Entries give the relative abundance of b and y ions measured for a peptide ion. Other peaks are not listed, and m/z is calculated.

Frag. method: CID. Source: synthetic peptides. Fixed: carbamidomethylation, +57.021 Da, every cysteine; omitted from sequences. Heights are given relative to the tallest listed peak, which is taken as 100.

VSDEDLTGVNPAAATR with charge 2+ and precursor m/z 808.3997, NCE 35
276.167 (5) [y(2)]
302.135 (2) [b(3)]
347.204 (9) [y(3)]
400.225 (2) [y(8)^2+]
418.241 (9) [y(4)]
431.177 (6) [b(4)]
479.259 (2) [y(10)^2+]
489.278 (5) [y(5)]
546.204 (92) [b(5)]
586.331 (60) [y(6)]
593.315 (1) [y(12)^2+]
657.836 (2) [y(13)^2+]
659.288 (14) [b(6)]
700.374 (100) [y(7)]
715.350 (4) [y(14)^2+]
758.866 (4) [y(15)^2+]
760.336 (15) [b(7)]
799.442 (58) [y(8)]
817.357 (5) [b(8)]
856.464 (94) [y(9)]
916.426 (27) [b(9)]
957.511 (85) [y(10)]
1030.469 (16) [b(10)]
1070.595 (22) [y(11)]
1127.521 (1) [b(11)]
1185.622 (13) [y(12)]
1198.559 (4) [b(12)]
1269.596 (7) [b(13)]
1314.665 (2) [y(13)]
1340.633 (4) [b(14)]
1429.692 (2) [y(14)]
1441.681 (3) [b(15)]
1516.724 (1) [y(15)]

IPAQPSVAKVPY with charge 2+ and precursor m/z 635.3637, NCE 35
182.081 (1) [y(1)]
211.144 (1) [b(2)]
279.134 (84) [y(2)]
282.181 (1) [b(3)]
378.202 (9) [y(3)]
382.221 (2) [y(7)^2+]
410.240 (14) [b(4)]
430.747 (4) [y(8)^2+]
446.766 (2) [b(9)^2+]
494.777 (1) [y(9)^2+]
496.300 (9) [b(10)^2+]
506.297 (3) [y(4)]
507.293 (1) [b(5)]
530.295 (5) [y(10)^2+]
544.827 (21) [b(11)^2+]
577.334 (5) [y(5)]
578.822 (19) [y(11)^2+]
594.325 (1) [b(6)]
676.403 (1) [y(6)]
693.393 (5) [b(7)]
763.435 (2) [y(7)]
764.430 (5) [b(8)]
860.488 (28) [y(8)]
892.525 (16) [b(9)]
988.546 (2) [y(9)]
991.594 (100) [b(10)]
1059.583 (3) [y(10)]
1088.646 (2) [b(11)]
1156.636 (1) [y(11)]

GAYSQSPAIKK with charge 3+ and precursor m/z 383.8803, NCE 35
129.066 (6) [b(2)]
138.108 (1) [y(2)^2+]
147.113 (1) [y(1)]
194.650 (1) [y(3)^2+]
230.168 (1) [y(4)^2+]
275.208 (1) [y(2)]
278.694 (1) [y(5)^2+]
292.129 (2) [b(3)]
322.211 (1) [y(6)^2+]
379.161 (1) [b(4)]
386.240 (1) [y(7)^2+]
388.292 (1) [y(3)]
429.756 (19) [y(8)^2+]
459.329 (1) [y(4)]
502.264 (6) [b(10)^2+]
507.220 (1) [b(5)]
511.287 (100) [y(9)^2+]
546.806 (1) [y(10)^2+]
556.382 (1) [y(5)]
594.252 (1) [b(6)]
643.414 (1) [y(6)]
691.305 (1) [b(7)]
762.342 (1) [b(8)]
771.472 (1) [y(7)]
858.504 (1) [y(8)]
875.426 (1) [b(9)]

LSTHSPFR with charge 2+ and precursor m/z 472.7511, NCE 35
175.119 (7) [y(1)]
201.123 (5) [b(2)]
220.119 (1) [b(4)^2+]
253.640 (1) [y(4)^2+]
263.635 (1) [b(5)^2+]
302.171 (1) [b(3)]
312.161 (1) [b(6)^2+]
322.169 (57) [y(5)^2+]
322.187 (57) [y(2)]
372.693 (100) [y(6)^2+]
416.209 (77) [y(7)^2+]
419.240 (44) [y(3)]
439.230 (22) [b(4)]
506.272 (86) [y(4)]
526.262 (18) [b(5)]
643.331 (33) [y(5)]
744.379 (21) [y(6)]
770.383 (5) [b(7)]
831.411 (6) [y(7)]

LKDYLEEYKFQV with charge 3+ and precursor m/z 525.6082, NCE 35
179.110 (1) [b(3)^2+]
242.186 (3) [b(2)]
246.145 (2) [y(2)]
260.642 (1) [b(4)^2+]
261.158 (1) [y(4)^2+]
317.184 (4) [b(5)^2+]
342.689 (4) [y(5)^2+]
357.213 (1) [b(3)]
381.705 (21) [b(6)^2+]
393.213 (4) [y(3)]
407.211 (4) [y(6)^2+]
446.227 (18) [b(7)^2+]
471.732 (6) [y(7)^2+]
520.277 (1) [b(4)]
521.308 (1) [y(4)]
591.806 (5) [b(9)^2+]
609.806 (1) [y(9)^2+]
633.361 (15) [b(5)]
665.340 (12) [b(10)^2+]
667.319 (12) [y(10)^2+]
684.372 (21) [y(5)]
729.369 (100) [b(11)^2+]
731.367 (4) [y(11)^2+]
762.403 (12) [b(6)]
813.414 (17) [y(6)]
891.446 (5) [b(7)]
942.457 (3) [y(7)]
1054.509 (1) [b(8)]
1055.541 (1) [y(8)]
1182.604 (1) [b(9)]
1218.604 (1) [y(9)]
1329.672 (1) [b(10)]

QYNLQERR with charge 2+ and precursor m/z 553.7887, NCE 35
175.119 (30) [y(1)]
292.129 (8) [b(2)]
294.664 (2) [y(4)^2+]
331.220 (100) [y(2)]
351.206 (4) [y(5)^2+]
406.172 (8) [b(3)]
408.228 (16) [y(6)^2+]
460.263 (9) [y(3)]
466.733 (16) [b(7)^2+]
489.759 (22) [y(7)^2+]
519.256 (16) [b(4)]
588.321 (9) [y(4)]
647.315 (5) [b(5)]
701.405 (6) [y(5)]
776.357 (31) [b(6)]
815.448 (5) [y(6)]
932.458 (36) [b(7)]
978.512 (4) [y(7)]

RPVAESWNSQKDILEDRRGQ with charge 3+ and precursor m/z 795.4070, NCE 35
254.161 (2) [b(2)]
258.654 (30) [y(4)^2+]
277.158 (1) [b(5)^2+]
316.167 (9) [y(5)^2+]
320.674 (1) [b(6)^2+]
353.230 (3) [b(3)]
360.199 (6) [y(3)]
380.688 (1) [y(6)^2+]
413.714 (1) [b(7)^2+]
424.267 (3) [b(4)]
437.230 (2) [y(7)^2+]
470.735 (3) [b(8)^2+]
493.773 (100) [y(8)^2+]
514.251 (2) [b(9)^2+]
516.300 (46) [y(4)]
551.286 (16) [y(9)^2+]
553.309 (17) [b(5)]
578.281 (1) [b(10)^2+]
615.333 (5) [y(10)^2+]
631.327 (4) [y(5)]
640.341 (7) [b(6)]
642.328 (3) [b(11)^2+]
679.363 (3) [y(11)^2+]
699.842 (25) [b(12)^2+]
722.879 (8) [y(12)^2+]
756.384 (4) [b(13)^2+]
760.370 (2) [y(6)]
779.900 (7) [y(13)^2+]
812.926 (2) [b(14)^2+]
826.421 (9) [b(7)]
872.940 (4) [y(14)^2+]
873.454 (4) [y(7)]
877.447 (5) [b(15)^2+]
916.456 (32) [y(15)^2+]
934.961 (72) [b(16)^2+]
940.464 (15) [b(8)]
980.977 (5) [y(16)^2+]
986.538 (6) [y(8)]
1013.011 (8) [b(17)^2+]
1016.496 (10) [y(17)^2+]
1027.496 (6) [b(9)]
1066.030 (6) [y(18)^2+]
1091.062 (1) [b(18)^2+]
1101.565 (3) [y(9)]
1114.556 (79) [y(19)^2+]
1119.572 (3) [b(19)^2+]
1155.554 (19) [b(10)]
1229.660 (1) [y(10)]
1283.649 (7) [b(11)]
1357.718 (1) [y(11)]
1398.676 (37) [b(12)]
1444.750 (1) [y(12)]
1511.760 (1) [b(13)]
1624.844 (1) [b(14)]
1753.887 (3) [b(15)]
1831.905 (1) [y(15)]
1868.914 (11) [b(16)]

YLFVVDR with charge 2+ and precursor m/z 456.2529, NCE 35
175.119 (1) [y(1)]
244.645 (1) [y(4)^2+]
277.155 (39) [b(2)]
290.146 (2) [y(2)]
318.179 (3) [y(5)^2+]
374.721 (1) [y(6)^2+]
389.214 (16) [y(3)]
424.223 (12) [b(3)]
488.283 (20) [y(4)]
523.292 (7) [b(4)]
622.360 (2) [b(5)]
635.351 (100) [y(5)]
737.387 (1) [b(6)]
748.435 (2) [y(6)]

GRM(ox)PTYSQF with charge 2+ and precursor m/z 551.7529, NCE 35
166.086 (4) [y(1)]
214.130 (2) [b(2)]
229.613 (1) [b(4)^2+]
294.145 (6) [y(2)]
361.165 (12) [b(3)]
381.177 (13) [y(3)]
405.184 (6) [b(7)^2+]
458.218 (1) [b(4)]
469.213 (100) [b(8)^2+]
523.242 (1) [y(8)^2+]
544.240 (7) [y(4)]
559.266 (7) [b(5)]
645.288 (1) [y(5)]
722.329 (35) [b(6)]
742.341 (7) [y(6)]
809.361 (14) [b(7)]
889.376 (4) [y(7)]
937.420 (16) [b(8)]

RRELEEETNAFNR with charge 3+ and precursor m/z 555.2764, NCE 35
157.108 (2) [b(2)^2+]
175.119 (14) [y(1)]
218.619 (1) [y(3)^2+]
221.630 (17) [b(3)^2+]
254.137 (6) [y(4)^2+]
278.172 (8) [b(4)^2+]
289.162 (13) [y(2)]
311.159 (4) [y(5)^2+]
313.210 (8) [b(2)]
342.693 (56) [b(5)^2+]
407.214 (66) [b(6)^2+]
426.204 (4) [y(7)^2+]
436.230 (39) [y(3)]
442.252 (6) [b(3)]
471.736 (75) [b(7)^2+]
490.725 (8) [y(8)^2+]
507.267 (51) [y(4)]
522.259 (19) [b(8)^2+]
555.247 (2) [y(9)^2+]
555.336 (2) [b(4)]
579.281 (50) [b(9)^2+]
611.789 (2) [y(10)^2+]
614.799 (62) [b(10)^2+]
621.310 (56) [y(5)]
676.310 (3) [y(11)^2+]
684.379 (4) [b(5)]
688.334 (44) [b(11)^2+]
722.358 (64) [y(6)]
745.355 (100) [b(12)^2+]
754.360 (48) [y(12)^2+]
813.421 (2) [b(6)]
851.401 (34) [y(7)]
942.464 (2) [b(7)]
980.443 (29) [y(8)]
1043.512 (1) [b(8)]
1109.486 (3) [y(9)]
1222.570 (14) [y(10)]
1228.592 (1) [b(10)]
1351.612 (1) [y(11)]

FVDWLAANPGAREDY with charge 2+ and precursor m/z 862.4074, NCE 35
247.144 (1) [b(2)]
297.108 (1) [y(2)]
362.171 (3) [b(3)]
404.185 (1) [y(7)^2+]
426.151 (1) [y(3)]
532.244 (1) [y(10)^2+]
548.250 (5) [b(4)]
582.252 (14) [y(4)]
588.786 (1) [y(11)^2+]
649.836 (2) [b(12)^2+]
653.289 (5) [y(5)]
661.334 (19) [b(5)]
681.826 (5) [y(12)^2+]
710.310 (4) [y(6)]
714.357 (10) [b(13)^2+]
732.372 (16) [b(6)]
739.339 (5) [y(13)^2+]
771.870 (41) [b(14)^2+]
803.409 (30) [b(7)]
807.363 (100) [y(7)]
917.452 (34) [b(8)]
921.406 (43) [y(8)]
992.443 (28) [y(9)]
1014.504 (2) [b(9)]
1063.480 (45) [y(10)]
1071.526 (2) [b(10)]
1142.563 (6) [b(11)]
1176.564 (12) [y(11)]
1298.664 (7) [b(12)]
1362.644 (3) [y(12)]
1427.707 (2) [b(13)]
1477.671 (4) [y(13)]
1542.734 (1) [b(14)]

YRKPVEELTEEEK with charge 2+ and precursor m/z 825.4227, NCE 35
276.155 (10) [y(2)]
320.172 (13) [b(2)]
387.219 (30) [b(6)^2+]
405.198 (11) [y(3)]
439.211 (6) [y(7)^2+]
448.267 (19) [b(3)]
451.740 (1) [b(7)^2+]
508.282 (2) [b(8)^2+]
534.241 (11) [y(4)]
545.319 (3) [b(4)]
553.267 (5) [y(9)^2+]
558.806 (4) [b(9)^2+]
601.793 (2) [y(10)^2+]
623.327 (12) [b(10)^2+]
635.288 (35) [y(5)]
644.388 (23) [b(5)]
665.840 (8) [y(11)^2+]
687.849 (38) [b(11)^2+]
743.891 (34) [y(12)^2+]
748.372 (32) [y(6)]
752.370 (100) [b(12)^2+]
773.430 (51) [b(6)]
877.415 (30) [y(7)]
902.473 (49) [b(7)]
1006.458 (12) [y(8)]
1015.557 (52) [b(8)]
1105.526 (2) [y(9)]
1116.605 (18) [b(9)]
1202.579 (36) [y(10)]
1245.647 (65) [b(10)]
1330.674 (34) [y(11)]
1374.690 (82) [b(11)]
1486.775 (4) [y(12)]
1503.733 (44) [b(12)]

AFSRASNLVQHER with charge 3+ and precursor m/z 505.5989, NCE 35
152.584 (1) [y(2)^2+]
175.119 (4) [y(1)]
219.113 (1) [b(2)]
221.114 (2) [y(3)^2+]
267.145 (1) [b(5)^2+]
285.143 (2) [y(4)^2+]
304.162 (3) [y(2)]
306.145 (1) [b(3)]
334.677 (4) [y(5)^2+]
367.683 (3) [b(7)^2+]
391.219 (3) [y(6)^2+]
424.225 (12) [b(8)^2+]
441.220 (15) [y(3)]
448.241 (100) [y(7)^2+]
462.246 (5) [b(4)]
473.759 (6) [b(9)^2+]
491.757 (6) [y(8)^2+]
533.283 (3) [b(5)]
537.788 (2) [b(10)^2+]
569.279 (45) [y(4)]
605.326 (6) [y(10)^2+]
620.315 (7) [b(6)]
648.842 (13) [y(11)^2+]
668.347 (13) [y(5)]
670.839 (8) [b(12)^2+]
722.376 (2) [y(12)^2+]
734.358 (8) [b(7)]
781.432 (1) [y(6)]
847.442 (19) [b(8)]
895.474 (1) [y(7)]
946.510 (3) [b(9)]
982.506 (1) [y(8)]
1074.569 (1) [b(10)]
1209.645 (1) [y(10)]